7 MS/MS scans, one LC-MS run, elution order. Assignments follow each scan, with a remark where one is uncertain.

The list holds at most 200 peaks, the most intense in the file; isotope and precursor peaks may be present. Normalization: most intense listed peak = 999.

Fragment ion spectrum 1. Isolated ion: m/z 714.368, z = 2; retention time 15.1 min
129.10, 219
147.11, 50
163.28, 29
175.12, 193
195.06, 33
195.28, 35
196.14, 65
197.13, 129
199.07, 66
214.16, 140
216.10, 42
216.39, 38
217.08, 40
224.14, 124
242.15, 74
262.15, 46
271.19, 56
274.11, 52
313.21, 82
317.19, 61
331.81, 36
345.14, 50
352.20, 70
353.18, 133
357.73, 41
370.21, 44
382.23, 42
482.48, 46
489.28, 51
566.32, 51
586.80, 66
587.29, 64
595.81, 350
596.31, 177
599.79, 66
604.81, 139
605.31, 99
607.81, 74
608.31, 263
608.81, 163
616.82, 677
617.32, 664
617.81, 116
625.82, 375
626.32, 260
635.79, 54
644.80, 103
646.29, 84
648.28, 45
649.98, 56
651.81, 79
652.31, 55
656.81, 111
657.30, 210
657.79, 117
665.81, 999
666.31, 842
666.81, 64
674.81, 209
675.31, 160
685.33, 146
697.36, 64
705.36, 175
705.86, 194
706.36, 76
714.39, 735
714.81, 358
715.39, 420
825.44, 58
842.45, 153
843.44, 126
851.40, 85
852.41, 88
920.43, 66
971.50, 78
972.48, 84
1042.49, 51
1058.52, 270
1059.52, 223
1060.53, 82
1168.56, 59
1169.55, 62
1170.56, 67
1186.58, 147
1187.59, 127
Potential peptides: {"QLQSEQPQTAAAR": "confident, 99%"}
Molecular formula: C58H98N20O22 | Backbone bonds with an ion: 6 of 12 | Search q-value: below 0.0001 | From protein: V-type proton ATPase subunit H (Atp6v1h, Q8BVE3) | Taxon: Mus musculus
Assigned peaks:
175.12: y1
214.16: a2
224.14: b2-H2O
242.15: b2
317.19: y3
345.14: int QSE
352.20: b3-H2O
353.18: b3-NH3
370.21: b3
489.28: y5
697.36: y7-NH3
705.36: precursor-H2O 2+
705.86: precursor-NH3 2+
706.36: precursor-NH3 2+ isotope
842.45: y8
1058.52: y10
1059.52: y10 isotope
1060.53: y10 2nd isotope
1169.55: y11-NH3
1170.56: y11-NH3 isotope
1186.58: y11
1187.59: y11 isotope

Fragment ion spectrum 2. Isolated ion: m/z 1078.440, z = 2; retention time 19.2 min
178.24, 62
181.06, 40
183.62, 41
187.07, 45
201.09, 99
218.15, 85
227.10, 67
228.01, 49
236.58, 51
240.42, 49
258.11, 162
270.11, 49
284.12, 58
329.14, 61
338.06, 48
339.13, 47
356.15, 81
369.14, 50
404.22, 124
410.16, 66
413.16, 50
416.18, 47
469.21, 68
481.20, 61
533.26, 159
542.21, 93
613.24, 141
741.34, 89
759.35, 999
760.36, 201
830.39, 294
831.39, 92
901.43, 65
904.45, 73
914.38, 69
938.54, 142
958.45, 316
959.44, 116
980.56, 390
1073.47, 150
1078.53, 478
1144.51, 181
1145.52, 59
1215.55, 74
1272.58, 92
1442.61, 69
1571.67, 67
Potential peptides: {"AGEASAES[+79.9663]TGAADGAAPEEGEAK": "likely, 75%", "AGEASAEST[+79.9663]GAADGAAPEEGEAK": "unlikely, 20%"}
Localization is not certain.
From protein: Brain acid soluble protein 1 (Basp1, Q91XV3) | Taxon: Mus musculus
Assigned peaks, taking the likeliest candidate:
187.07: int GE
201.09: int EA
218.15: y2
227.10: int PE
258.11: b3
329.14: b4
356.15: int PEE
404.22: y4
413.16: int PEEG
416.18: b5
469.21: b6-H2O
533.26: y5
542.21: int PEEGE
613.24: int PEEGEA
741.34: y7-H2O
759.35: y7
760.36: y7 isotope
830.39: y8
831.39: y8 isotope
901.43: y9
914.38: y19 2+
958.45: y10
959.44: y10 isotope
1073.47: y11
1144.51: y12
1145.52: y12 isotope
1215.55: y13
1272.58: y14
1571.67: y17-H3PO4

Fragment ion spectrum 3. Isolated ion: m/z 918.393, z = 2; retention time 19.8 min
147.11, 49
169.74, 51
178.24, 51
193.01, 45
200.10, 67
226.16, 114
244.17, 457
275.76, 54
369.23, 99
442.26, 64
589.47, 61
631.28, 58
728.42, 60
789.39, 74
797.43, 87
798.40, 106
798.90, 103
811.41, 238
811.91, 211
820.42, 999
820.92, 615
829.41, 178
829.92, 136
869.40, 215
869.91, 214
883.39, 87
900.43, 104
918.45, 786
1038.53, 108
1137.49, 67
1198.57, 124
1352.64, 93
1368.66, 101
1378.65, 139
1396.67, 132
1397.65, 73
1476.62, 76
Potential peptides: {"AQATSRLS[+79.9663]TAS[+79.9663]C[+57.0215]PTPK": "unlikely, 25%", "AQATSRLS[+79.9663]T[+79.9663]ASC[+57.0215]PTPK": "unlikely, 10%", "AQATS[+79.9663]RLSTAS[+79.9663]C[+57.0215]PTPK": "unlikely, 10%", "AQATSRLST[+79.9663]AS[+79.9663]C[+57.0215]PTPK": "unlikely, 5%", "another sequence or form": "possible, 50%"}
Localization is not certain.
Assigned peaks, taking the likeliest candidate:
147.11: y1
200.10: b2
226.16: y2-H2O
244.17: y2
442.26: y4
728.42: b7
797.43: b8-H3PO4
869.40: precursor-H3PO4 2+
869.91: precursor-H3PO4 2+ isotope

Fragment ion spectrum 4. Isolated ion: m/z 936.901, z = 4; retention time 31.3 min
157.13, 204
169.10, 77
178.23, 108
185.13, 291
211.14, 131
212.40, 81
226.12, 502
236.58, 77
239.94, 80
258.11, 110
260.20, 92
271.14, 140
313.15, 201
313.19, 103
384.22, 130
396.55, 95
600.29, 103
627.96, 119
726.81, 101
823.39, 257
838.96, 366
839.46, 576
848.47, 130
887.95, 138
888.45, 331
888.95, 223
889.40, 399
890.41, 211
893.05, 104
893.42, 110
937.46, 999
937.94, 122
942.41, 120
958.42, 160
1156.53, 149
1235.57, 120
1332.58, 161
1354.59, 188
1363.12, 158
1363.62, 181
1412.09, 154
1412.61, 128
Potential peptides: {"LAAGAESPQPASGNS[+79.9663]PSEDDRSKSAPTS[+79.9663]PC[+57.0215]DQELK": "possible, 40%", "LAAGAES[+79.9663]PQPASGNSPSEDDRSKSAPTS[+79.9663]PC[+57.0215]DQELK": "unlikely, 10%", "LAAGAESPQPASGNSPSEDDRSKS[+79.9663]APTS[+79.9663]PC[+57.0215]DQELK": "unlikely, 10%", "LAAGAESPQPASGNSPS[+79.9663]EDDRSKSAPTS[+79.9663]PC[+57.0215]DQELK": "unlikely, 5%", "another sequence or form": "unlikely, 35%"}
Localization is not certain.
Assigned peaks, taking the likeliest candidate:
157.13: a2
185.13: b2
258.11: int GAE
260.20: y2
271.14: int AAGA
313.15: int SPQ
313.19: b4
384.22: b5
600.29: b7
889.40: y7
958.42: y8-H3PO4
1156.53: y10-H3PO4
1412.09: y25 2+

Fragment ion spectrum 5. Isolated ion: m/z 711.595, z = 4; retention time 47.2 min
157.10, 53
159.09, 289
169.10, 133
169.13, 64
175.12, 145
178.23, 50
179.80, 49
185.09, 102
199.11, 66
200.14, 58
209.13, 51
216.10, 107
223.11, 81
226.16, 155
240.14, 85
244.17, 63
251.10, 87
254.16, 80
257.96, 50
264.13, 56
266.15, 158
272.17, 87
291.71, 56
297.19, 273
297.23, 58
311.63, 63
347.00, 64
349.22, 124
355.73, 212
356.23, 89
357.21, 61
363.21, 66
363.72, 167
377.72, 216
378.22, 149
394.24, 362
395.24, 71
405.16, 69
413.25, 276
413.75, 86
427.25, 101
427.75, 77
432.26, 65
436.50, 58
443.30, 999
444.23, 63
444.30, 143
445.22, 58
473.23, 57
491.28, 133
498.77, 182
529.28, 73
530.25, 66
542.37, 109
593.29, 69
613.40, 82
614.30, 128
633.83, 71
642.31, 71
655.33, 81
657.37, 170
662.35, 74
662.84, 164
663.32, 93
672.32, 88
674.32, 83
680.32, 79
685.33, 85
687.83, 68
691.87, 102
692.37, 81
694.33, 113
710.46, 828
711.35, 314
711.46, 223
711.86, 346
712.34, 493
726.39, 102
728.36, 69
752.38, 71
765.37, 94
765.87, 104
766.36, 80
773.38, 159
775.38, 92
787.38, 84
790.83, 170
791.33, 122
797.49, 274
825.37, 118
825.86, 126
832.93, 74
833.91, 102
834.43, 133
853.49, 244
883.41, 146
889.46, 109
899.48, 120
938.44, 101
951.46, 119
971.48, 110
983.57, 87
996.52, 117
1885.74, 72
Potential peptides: {"KPPAPPS[+79.9663]PVQSQS[+79.9663]PSTNWSPAVPAKK": "probable, 95%"}
Molecular formula: C121H193N33O42P2 | Backbone bonds with an ion: 11 of 25 | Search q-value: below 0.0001 | From protein: Serine/arginine repetitive matrix protein 1 (Srrm1, Q52KI8) | Taxon: Mus musculus
Assigned peaks:
159.09: imm. W
209.13: b2-NH3
226.16: b2
266.15: int PPA
297.19: int PAK
355.73: y7 2+
356.23: y7 2+ isotope
377.72: b8-H3PO4 2+
378.22: b8-H3PO4 2+ isotope
394.24: b4
395.24: b4 isotope
427.25: b9-H3PO4 2+
443.30: y4
444.30: y4 isotope
491.28: b10-H3PO4 2+
542.37: y5
613.40: y6
657.37: b7-H3PO4
691.87: y13 2+
692.37: y13 2+ isotope
726.39: y14-H3PO4 2+
775.38: y14 2+
797.49: y8
853.49: b9-H3PO4
938.44: y17-NH3 2+
951.46: b9
983.57: y9

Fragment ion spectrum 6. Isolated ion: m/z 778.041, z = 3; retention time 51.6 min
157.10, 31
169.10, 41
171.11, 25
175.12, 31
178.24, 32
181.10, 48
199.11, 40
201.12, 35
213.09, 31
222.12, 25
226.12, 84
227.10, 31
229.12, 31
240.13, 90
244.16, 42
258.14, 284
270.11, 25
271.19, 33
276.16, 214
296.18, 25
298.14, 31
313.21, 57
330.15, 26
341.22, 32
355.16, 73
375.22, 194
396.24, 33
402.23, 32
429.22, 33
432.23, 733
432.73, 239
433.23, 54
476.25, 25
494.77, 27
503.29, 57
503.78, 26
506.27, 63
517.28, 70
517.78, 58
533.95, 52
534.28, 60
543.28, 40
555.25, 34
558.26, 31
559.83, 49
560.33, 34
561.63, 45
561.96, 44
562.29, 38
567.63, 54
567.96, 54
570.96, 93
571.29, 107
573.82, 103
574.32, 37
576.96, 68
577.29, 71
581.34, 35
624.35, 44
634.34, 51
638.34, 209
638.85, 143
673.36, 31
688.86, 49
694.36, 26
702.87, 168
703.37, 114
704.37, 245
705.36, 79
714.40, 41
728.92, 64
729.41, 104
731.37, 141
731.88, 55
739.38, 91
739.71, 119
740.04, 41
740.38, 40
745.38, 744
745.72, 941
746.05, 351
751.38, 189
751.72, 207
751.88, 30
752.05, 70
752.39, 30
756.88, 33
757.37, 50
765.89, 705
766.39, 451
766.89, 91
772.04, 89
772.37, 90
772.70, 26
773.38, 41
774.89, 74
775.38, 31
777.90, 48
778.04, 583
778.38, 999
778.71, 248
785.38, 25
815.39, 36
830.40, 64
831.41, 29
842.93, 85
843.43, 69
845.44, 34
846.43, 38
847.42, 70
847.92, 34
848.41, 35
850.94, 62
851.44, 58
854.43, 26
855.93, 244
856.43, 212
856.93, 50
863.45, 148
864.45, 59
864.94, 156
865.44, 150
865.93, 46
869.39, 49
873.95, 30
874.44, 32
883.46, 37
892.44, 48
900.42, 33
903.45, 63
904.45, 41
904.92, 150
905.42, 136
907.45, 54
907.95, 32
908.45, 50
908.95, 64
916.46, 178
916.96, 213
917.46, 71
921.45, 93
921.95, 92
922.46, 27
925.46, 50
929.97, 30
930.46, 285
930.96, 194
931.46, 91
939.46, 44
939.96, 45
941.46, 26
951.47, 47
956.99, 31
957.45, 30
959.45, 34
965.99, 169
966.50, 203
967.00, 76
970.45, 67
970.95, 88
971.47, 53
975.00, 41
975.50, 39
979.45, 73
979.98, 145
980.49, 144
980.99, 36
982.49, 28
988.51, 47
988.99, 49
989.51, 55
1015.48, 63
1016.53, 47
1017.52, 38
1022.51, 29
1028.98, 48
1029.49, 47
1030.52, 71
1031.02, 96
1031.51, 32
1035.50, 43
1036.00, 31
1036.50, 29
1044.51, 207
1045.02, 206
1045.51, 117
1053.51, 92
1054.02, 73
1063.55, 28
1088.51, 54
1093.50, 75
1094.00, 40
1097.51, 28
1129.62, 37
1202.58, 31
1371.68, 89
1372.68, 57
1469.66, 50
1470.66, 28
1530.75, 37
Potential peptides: {"RRPGPSPDGLLEEGS[+79.9663]PTMVEK": "confident, 99%"}
Molecular formula: C95H159N28O36PS | Backbone bonds with an ion: 13 of 20 | From protein: Anoctamin-8 (Ano8, Q6PB70) | Taxon: Mus musculus
Assigned peaks:
171.11: int GL
181.10: int PT-H2O
199.11: int PT
201.12: int VE-CO
213.09: int PD
229.12: int VE
258.14: y2-H2O
270.11: int PDG
276.16: y2
296.18: b2-NH3
313.21: b2
330.15: int PTM
375.22: y3
429.22: int PTMV
432.23: b8 2+
432.73: b8 2+ isotope
433.23: b8 2+ 2nd isotope
506.27: y4
517.28: b10 2+
517.78: b10 2+ isotope
558.26: int PTMVE
573.82: b11 2+
574.32: b11 2+ isotope
634.34: b6-NH3
638.34: b12 2+
638.85: b12 2+ isotope
694.36: b13-NH3 2+
702.87: b13 2+
703.37: b13 2+ isotope
704.37: y6
731.37: b14 2+
731.88: b14 2+ isotope
745.38: precursor-H3PO4 3+
745.72: precursor-H3PO4 3+ isotope
746.05: precursor-H3PO4 3+ 2nd isotope
765.89: b15-H3PO4 2+
766.39: b15-H3PO4 2+ isotope
766.89: b15-H3PO4 2+ 2nd isotope
772.04: precursor-H2O 3+
772.37: precursor-H2O 3+ isotope
772.70: precursor-H2O 3+ 2nd isotope
778.04: precursor 3+
778.38: precursor 3+ isotope
778.71: precursor 3+ 2nd isotope
830.40: y8-H3PO4
831.41: y8-H3PO4 isotope
845.44: b8-H2O
846.43: b8-NH3
863.45: b8
864.45: b8 isotope
864.94: b17-H3PO4 2+
865.44: b17-H3PO4 2+ isotope
865.93: b17-H3PO4 2+ 2nd isotope
903.45: b9-NH3
904.45: b9-NH3 isotope
904.92: b17-H2O 2+
905.42: b17-H2O 2+ isotope
930.46: b18-H3PO4 2+
930.96: b18-H3PO4 2+ isotope
931.46: b18-H3PO4 2+ 2nd isotope
959.45: y9-H3PO4
970.45: b18-H2O 2+
970.95: b18-H2O 2+ isotope
979.45: b18 2+
1016.53: b10-NH3
1017.52: b10-NH3 isotope
1028.98: b19 2+
1029.49: b19 2+ isotope
1044.51: b20-H3PO4 2+
1045.02: b20-H3PO4 2+ isotope
1045.51: b20-H3PO4 2+ 2nd isotope
1088.51: y20 2+
1093.50: b20 2+
1094.00: b20 2+ isotope
1129.62: b11-NH3
1371.68: y13-H3PO4
1372.68: y13-H3PO4 isotope
1469.66: y13
1470.66: y13 isotope
1530.75: b15-H3PO4

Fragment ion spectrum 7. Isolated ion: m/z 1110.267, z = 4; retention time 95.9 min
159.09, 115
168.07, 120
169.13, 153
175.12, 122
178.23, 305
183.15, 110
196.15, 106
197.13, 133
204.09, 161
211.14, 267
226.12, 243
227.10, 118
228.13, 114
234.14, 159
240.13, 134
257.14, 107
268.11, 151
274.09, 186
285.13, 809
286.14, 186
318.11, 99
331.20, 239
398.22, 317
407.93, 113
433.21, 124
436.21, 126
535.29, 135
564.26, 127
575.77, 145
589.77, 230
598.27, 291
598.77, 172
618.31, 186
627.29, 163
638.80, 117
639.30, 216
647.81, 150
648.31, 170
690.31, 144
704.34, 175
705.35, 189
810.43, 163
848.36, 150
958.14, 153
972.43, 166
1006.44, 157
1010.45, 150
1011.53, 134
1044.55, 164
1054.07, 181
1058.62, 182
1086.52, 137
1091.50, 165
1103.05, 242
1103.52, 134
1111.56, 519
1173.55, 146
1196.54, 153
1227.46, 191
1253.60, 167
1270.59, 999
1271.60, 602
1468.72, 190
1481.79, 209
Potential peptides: {"FHLNDLAC[+57.0215]HSVLPLLLTSSHHNALLT[+79.9663]PESDC[+57.0215]QWDSDSK": "unlikely, 35%", "FHLNDLAC[+57.0215]HSVLPLLLTS[+79.9663]SHHNALLTPESDC[+57.0215]QWDSDSK": "unlikely, 10%", "FHLNDLAC[+57.0215]HSVLPLLLTSS[+79.9663]HHNALLTPESDC[+57.0215]QWDSDSK": "unlikely, 5%", "FHLNDLAC[+57.0215]HSVLPLLLT[+79.9663]SSHHNALLTPESDC[+57.0215]QWDSDSK": "unlikely, 5%", "another sequence or form": "possible, 45%"}
Localization is not certain.
Assigned peaks, taking the likeliest candidate:
159.09: imm. W
234.14: y2
257.14: a2
285.13: b2
286.14: b2 isotope
398.22: b3
436.21: y4
598.27: b10 2+
598.77: b10 2+ isotope
627.29: b5
638.80: b11-H2O 2+
639.30: b11-NH3 2+
647.81: b11 2+
648.31: b11 2+ isotope
704.34: b12 2+
848.36: y7-NH3
1227.46: y10

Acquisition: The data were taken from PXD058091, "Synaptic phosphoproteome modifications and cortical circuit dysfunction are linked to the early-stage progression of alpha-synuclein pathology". Source species: Mus musculus. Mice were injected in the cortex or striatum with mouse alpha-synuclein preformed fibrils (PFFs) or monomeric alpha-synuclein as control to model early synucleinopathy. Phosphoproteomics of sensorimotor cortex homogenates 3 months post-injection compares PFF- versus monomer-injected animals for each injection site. Recorded for this sample: strain: C57; material: sensorimotor cortex homogenate; treatment: monomeric alpha-synuclein (control); time: 3 months post-injection; extract: phosphopeptide enrichment (PolyMAC). Cleavage enzyme: trypsin. The mass spectrometer used was Orbitrap Fusion Lumos, with HCD as the fragmentation method.